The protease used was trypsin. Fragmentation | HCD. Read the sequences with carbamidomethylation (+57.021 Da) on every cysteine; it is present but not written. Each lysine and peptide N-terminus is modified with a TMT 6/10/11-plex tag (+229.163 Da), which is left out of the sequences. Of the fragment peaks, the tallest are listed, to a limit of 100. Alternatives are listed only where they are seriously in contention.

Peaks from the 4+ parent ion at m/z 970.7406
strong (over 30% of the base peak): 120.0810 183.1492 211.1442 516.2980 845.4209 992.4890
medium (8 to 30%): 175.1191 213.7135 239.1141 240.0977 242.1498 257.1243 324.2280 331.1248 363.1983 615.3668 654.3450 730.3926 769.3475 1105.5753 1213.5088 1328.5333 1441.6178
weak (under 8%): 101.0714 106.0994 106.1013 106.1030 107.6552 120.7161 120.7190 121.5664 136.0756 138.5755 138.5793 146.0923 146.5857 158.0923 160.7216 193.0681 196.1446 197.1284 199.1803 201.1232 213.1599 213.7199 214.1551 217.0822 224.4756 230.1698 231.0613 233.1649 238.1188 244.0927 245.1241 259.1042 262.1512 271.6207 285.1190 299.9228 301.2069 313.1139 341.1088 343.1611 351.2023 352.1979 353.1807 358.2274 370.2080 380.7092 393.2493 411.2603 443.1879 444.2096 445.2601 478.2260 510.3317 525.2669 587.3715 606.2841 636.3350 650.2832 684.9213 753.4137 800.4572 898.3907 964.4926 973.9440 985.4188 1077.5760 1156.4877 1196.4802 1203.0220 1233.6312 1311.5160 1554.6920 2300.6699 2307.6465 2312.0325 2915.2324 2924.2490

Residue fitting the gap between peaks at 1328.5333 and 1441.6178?
The step is 113.0845; leucine or isoleucine (L/I) has residue mass 113.0841 and matches it.

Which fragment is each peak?
y1+ +R = 175.12; y2+ +S = 262.15; y3+ +T = 363.20; y4+ +D = 478.23; y5+ +Q = 606.28; y6+ +Y = 769.35; y7+ +E = 898.39; y8+ +S = 985.42; y10+ +GN = 1156.49; y11+ +G = 1213.51; y12+ +D = 1328.53; y13+ +I = 1441.62; y14+ +I = 1554.69; b1+ +A = 301.21; b2+ +G = 358.23; b3+ +S = 445.26; b4+ +A = 516.30; b5+ +V = 615.37; b6+ +D = 730.39; b7+ +D = 845.42; b8+ +F = 992.49; b9+ +I = 1105.58; b10+ +Q = 1233.63; y1-NH3+ = 158.09; y2-NH3+ = 245.12; y11-NH3+ = 1196.48; y12-NH3+ = 1311.52; a5+ = 587.37; a8+ = 964.49; a9+ = 1077.58; int PL-CO = 183.15; int VP = 197.13; int LS = 201.12; int PL = 211.14; int LV = 213.16; int IQ-CO = 214.16; int SE = 217.08; int DD = 231.06; int IQ = 242.15; int QD = 244.09; int QQ = 257.12; int GNS = 259.10; int NSE-H2O = 313.11; int PLL = 324.23; int NSE = 331.12; int AGDV = 343.16; int IQQ = 370.21; int PLLS = 411.26; imm. Q = 101.07; imm. F = 120.08; imm. Y = 136.08; whole tag = 230.17

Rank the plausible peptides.
- AGSAVDDFIQQLVPLLSAGDVIIDGGNSEYQDTSR	almost certain

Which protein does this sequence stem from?
6-phosphogluconate dehydrogenase, decarboxylating (Pgd, P41572), residues 78 to 112.

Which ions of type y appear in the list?
y1, y2, y3, y4, y5, y6, y7, y8, y10, y11, y12, y13 and y14.

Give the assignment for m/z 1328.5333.
The ion y12+ gives the peak at m/z 1328.5333; it corresponds to the last 12 residues (DGGNSEYQDTSR), charge 1+.

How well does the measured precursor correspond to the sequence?
Theoretical m/z 970.7417; mass error -1.1 ppm.